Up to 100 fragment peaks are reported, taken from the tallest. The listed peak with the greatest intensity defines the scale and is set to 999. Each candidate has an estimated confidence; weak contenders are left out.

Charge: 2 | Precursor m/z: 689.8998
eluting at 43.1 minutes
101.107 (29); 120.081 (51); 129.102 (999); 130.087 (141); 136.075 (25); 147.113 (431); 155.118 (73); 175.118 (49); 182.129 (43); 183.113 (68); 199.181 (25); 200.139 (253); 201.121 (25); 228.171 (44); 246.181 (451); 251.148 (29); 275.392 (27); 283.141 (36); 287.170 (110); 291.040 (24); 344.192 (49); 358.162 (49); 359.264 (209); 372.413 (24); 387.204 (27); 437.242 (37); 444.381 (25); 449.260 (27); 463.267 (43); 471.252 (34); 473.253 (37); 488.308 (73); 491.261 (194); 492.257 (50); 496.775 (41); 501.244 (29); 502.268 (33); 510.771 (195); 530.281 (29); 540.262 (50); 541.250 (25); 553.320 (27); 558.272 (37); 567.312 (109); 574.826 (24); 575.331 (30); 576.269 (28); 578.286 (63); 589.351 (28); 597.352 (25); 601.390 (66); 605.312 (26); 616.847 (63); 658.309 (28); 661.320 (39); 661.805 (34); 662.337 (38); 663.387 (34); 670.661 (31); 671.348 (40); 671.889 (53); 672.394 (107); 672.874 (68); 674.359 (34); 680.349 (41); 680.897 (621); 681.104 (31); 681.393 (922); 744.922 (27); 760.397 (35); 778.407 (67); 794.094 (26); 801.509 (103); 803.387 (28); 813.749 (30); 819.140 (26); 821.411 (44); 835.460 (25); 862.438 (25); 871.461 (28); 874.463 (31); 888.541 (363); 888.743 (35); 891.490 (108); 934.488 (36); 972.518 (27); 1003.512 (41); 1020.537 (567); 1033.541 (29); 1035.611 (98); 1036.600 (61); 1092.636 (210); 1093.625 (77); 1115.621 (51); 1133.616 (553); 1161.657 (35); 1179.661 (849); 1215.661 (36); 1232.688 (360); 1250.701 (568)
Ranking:
1) KASGFSLSLEIVK [firm]
Modifications: none
Theoretical neutral mass: 1377.7868 Da
Precursor error: -1.2 ppm
Stretches of unproven order: L7-S8
Peaks accounted for: 101.107 is a1 | 120.081 is imm(F) | 129.102 is y1-18 | 130.087 is y1-17 | 147.113 is y1 | 182.129 is b2-18 | 183.113 is b2-17 | 200.139 is b2 | 201.121 is internal-SL | 228.171 is y2-18 | 246.181 is y2 | 287.170 is b3 | 344.192 is b4 | 359.264 is y3 | 437.242 is b9-18^2+ | 463.267 is a5 | 473.253 is b5-18 | 488.308 is y4 | 491.261 is b5 | 510.771 is b10^2+ | 567.312 is b11^2+ | 578.286 is b6 | 601.390 is y5 | 616.847 is b12^2+ | 680.897 is p-18^2+ | 681.393 is p-17^2+ | 760.397 is b8-18 | 778.407 is b8 | 801.509 is y7 | 874.463 is b9-17 | 888.541 is y8 | 891.490 is b9 | 1003.512 is b10-17 | 1020.537 is b10 | 1035.611 is y9 | 1092.636 is y10 | 1133.616 is b11 | 1161.657 is y11-18 | 1179.661 is y11 | 1215.661 is b12-17 | 1232.688 is b12 | 1250.701 is y12

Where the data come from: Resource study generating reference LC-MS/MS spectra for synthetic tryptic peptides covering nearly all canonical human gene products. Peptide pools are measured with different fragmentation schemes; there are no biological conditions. The sample: run type: standard. Fragment ions were generated by HCD. Source: synthetic peptides.